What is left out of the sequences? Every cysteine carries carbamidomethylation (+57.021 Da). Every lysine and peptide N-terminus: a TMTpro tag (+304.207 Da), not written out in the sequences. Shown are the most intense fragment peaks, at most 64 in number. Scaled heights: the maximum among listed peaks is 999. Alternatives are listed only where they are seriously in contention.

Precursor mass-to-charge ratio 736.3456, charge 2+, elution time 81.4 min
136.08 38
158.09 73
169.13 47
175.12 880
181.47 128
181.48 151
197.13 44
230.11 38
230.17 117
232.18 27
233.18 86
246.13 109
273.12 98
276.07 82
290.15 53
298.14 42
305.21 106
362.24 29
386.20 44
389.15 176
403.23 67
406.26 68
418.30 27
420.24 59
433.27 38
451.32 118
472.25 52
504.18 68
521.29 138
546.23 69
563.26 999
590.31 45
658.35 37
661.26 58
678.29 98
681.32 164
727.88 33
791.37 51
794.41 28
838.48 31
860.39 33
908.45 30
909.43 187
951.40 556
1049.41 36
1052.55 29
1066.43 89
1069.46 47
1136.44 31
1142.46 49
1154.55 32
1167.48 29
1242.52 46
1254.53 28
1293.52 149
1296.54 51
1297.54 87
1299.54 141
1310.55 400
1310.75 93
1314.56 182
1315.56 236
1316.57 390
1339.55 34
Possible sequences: {"TN(deam)CLDCLDR": "99%"}
Theoretical neutral mass: 1470.6768 Da | Precursor mass error: -0.1 ppm | Matched intensity: 56% | Backbone bonds with an ion: 8 of 8 | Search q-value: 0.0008
Fragment assignments: y(1)-NH3 (158.09); y(1) (175.12); y(2)-NH3 (273.12); internal-N(deam)C (276.07); y(2) (290.15); whole tag (305.21); y(3)-NH3 (386.20); internal-N(deam)CL (389.15); y(3) (403.23); b(1) (406.26); internal-N(deam)CLD (504.18); b(2) (521.29); y(4)-NH3 (546.23); y(4) (563.26); y(5)-NH3 (661.26); y(5) (678.29); b(3) (681.32); y(6) (791.37); b(4) (794.41); b(5) (909.43); y(7) (951.40); y(8)-NH3 (1049.41); y(8) (1066.43); b(6) (1069.46)

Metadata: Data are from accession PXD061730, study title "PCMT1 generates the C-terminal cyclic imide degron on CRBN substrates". The study covers Homo sapiens and Mus musculus. Sample details: run type: fraction series; material: hippocampus; tmt channels: wild type and Crbn knockout mice (4 each); fraction: 14. Peptides were produced with trypsin as the protease. Note that the data were acquired on Orbitrap Eclipse with HCD fragmentation.